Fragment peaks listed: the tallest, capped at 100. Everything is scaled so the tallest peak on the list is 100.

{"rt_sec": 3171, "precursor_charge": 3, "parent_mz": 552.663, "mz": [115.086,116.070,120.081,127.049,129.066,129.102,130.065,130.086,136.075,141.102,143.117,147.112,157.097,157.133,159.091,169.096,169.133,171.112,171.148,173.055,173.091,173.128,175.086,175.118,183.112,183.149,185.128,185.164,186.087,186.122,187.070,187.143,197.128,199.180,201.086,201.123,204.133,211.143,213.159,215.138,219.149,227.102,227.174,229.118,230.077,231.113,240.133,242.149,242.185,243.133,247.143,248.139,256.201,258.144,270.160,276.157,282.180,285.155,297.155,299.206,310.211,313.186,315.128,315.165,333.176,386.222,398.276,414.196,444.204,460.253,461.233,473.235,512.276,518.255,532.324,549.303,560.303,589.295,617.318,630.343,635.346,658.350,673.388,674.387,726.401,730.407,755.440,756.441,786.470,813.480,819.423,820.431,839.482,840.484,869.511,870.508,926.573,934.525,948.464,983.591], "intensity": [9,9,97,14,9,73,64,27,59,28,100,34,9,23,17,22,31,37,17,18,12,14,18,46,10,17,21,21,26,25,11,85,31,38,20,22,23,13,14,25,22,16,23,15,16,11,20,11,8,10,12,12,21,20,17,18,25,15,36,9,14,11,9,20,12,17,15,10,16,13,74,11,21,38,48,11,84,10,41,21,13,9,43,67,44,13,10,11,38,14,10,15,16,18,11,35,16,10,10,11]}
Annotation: Imm-F 120.081; y1-H2O 129.102; y1-NH3 130.086; b2-H2O(2+) 141.102; a1 143.117; y1 147.112; b1 171.112; y2-H2O 258.144; y2 276.157; b2-NH3 282.180; internal VGQ 285.155; b2 299.206; internal PVL 310.211; internal GQE 315.128; b6(2+) 386.222; b3 398.276; internal VGQE 414.196; y4-NH3 444.204; y4 461.233; y5 560.303; y6 673.388; b5 674.387; b13(2+) 755.440; y7 786.470; b7 870.508; b8 983.591
Interpretation: (cam)-LKVFEPVLIVGQEK
Assignment confidence: 85%
Could also be: none close
Protein: 40S ribosomal protein S16 (PHATRDRAFT_17519, B7FPK3); Organism: Phaeodactylum tricornutum; Neutral mass: 1654.967 Da

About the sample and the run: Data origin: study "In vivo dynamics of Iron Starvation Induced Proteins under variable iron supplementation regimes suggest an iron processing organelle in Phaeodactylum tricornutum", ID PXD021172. Source species: Phaeodactylum tricornutum. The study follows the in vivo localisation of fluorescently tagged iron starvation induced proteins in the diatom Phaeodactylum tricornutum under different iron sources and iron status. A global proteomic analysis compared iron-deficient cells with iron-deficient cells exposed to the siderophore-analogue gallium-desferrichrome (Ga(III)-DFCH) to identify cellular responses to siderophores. Protease: trypsin. Note that the instrument was Q Exactive Plus.